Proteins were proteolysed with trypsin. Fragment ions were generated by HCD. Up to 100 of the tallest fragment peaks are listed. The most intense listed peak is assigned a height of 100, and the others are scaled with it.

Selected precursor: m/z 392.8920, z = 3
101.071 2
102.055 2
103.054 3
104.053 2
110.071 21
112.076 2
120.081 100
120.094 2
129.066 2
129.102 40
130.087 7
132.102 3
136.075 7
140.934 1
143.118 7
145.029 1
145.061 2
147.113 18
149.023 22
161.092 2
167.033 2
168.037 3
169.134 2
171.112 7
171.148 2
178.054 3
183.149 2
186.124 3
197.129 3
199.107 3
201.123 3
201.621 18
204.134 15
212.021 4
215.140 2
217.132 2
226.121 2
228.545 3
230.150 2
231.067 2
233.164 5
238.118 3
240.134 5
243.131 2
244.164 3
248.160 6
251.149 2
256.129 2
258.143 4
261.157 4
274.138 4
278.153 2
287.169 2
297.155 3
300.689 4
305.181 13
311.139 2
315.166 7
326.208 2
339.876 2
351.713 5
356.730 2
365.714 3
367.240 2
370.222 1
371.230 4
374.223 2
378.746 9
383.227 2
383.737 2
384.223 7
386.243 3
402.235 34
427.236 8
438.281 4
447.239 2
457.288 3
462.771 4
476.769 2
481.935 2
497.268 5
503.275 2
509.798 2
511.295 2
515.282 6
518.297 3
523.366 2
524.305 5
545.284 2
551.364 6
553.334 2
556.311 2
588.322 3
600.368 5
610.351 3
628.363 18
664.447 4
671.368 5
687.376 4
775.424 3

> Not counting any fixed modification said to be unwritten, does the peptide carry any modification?
The answer is no.

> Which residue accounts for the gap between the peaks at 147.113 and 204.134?
The interval measures 57.021 and matches glycine (G), residue mass 57.021.

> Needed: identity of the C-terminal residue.
K, lysine.

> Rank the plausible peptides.
GSIKELFPTGK (99%)

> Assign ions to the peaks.
147.113: y1+ +K; 204.134: y2+ +G; 305.181: y3+ +T; 402.235: y4+ +P; 201.621: y4++; 145.061: b2+ +GS; 258.143: b3+ +I; 386.243: b4+ +K; 515.282: b5+ +E; 628.363: b6+ +L; 129.102: y1-H2O+; 130.087: y1-NH3+; 186.124: y2-H2O+; 287.169: y3-H2O+; 384.223: y4-H2O+; 240.134: b3-H2O+; 497.268: b5-H2O+; 610.351: b6-H2O+; 230.150: a3+; 600.368: a6+; 171.112: internal-PT-CO; 199.107: internal-PT; 201.123: internal-SI; 215.140: internal-EL-CO; 233.164: internal-LF-CO; 238.118: internal-PTG-H2O; 243.131: internal-EL; 256.129: internal-PTG; 261.157: internal-LF; 371.230: internal-IKE; 518.297: internal-KELF; 102.055: imm E; 120.081: imm F

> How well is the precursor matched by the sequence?
From the calculated m/z, 392.8923, an error of -0.7 ppm follows.